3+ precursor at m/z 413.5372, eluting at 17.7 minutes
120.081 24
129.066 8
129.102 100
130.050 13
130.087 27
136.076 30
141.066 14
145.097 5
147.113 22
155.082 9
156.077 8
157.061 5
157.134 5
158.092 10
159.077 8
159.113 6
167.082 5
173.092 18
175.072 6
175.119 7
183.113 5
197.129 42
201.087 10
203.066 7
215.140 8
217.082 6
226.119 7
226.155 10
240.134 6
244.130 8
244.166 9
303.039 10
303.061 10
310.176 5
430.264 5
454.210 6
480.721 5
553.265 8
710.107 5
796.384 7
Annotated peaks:
ion	m/z
y1 +K	147.113
y2 +Y	310.176
y4 +EN	553.265
y6 +DK	796.384
y1-H2O	129.102
y1-NH3	130.087
y7-H2O 2+	454.210
a2	215.140
immonium Y	136.076
Leading candidate: ELAEDKENYK
Chance of being right: 0.85
Modifications: none | Formula: C53H83N13O21 | Precursor error: +5.7 ppm | Observed mass: 1237.590 Da | Cleavage: one end was not made by the enzyme | Stretches of unproven order: E1-E4, D5-K6, E7-N8

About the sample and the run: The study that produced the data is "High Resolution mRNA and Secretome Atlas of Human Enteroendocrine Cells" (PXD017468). organism=Homo sapiens. The sample was digested using trypsin. MS instrument: Q Exactive HF | fragmentation: HCD.